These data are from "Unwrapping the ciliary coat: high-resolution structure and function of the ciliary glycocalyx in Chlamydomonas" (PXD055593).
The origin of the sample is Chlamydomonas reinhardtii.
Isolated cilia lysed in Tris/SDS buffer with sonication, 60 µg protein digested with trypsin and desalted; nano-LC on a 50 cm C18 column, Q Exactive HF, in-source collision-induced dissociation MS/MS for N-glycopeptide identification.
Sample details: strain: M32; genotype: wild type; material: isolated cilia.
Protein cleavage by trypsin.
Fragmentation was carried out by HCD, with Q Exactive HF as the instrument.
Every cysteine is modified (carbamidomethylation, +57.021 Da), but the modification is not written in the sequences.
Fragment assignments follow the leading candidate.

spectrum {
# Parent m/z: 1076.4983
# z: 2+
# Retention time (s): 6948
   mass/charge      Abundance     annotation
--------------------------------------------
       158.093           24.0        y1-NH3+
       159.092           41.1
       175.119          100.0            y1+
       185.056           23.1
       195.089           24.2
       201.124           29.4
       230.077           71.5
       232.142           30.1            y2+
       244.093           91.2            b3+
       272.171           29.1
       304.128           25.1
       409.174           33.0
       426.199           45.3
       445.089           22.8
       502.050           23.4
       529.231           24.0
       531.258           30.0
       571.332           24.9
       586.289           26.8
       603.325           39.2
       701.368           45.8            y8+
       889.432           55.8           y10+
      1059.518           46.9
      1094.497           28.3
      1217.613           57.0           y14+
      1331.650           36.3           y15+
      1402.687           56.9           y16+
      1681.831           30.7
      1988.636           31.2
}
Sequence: AGDLDDYANGTGLGMGLGGGQGR
Confidence: 90%
Runners-up: n/a
Formula: C87H138N28O34S
Error: +7.9 ppm
Share of listed intensity explained: 43%
Bonds covered: 8 of 22
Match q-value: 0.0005
Organism: Chlamydomonas reinhardtii
Measured neutral mass: 2150.982 Da
Order not shown by the fragments: A1-D3, L4-Y7, G10-L13, G14-M15, G16-Q21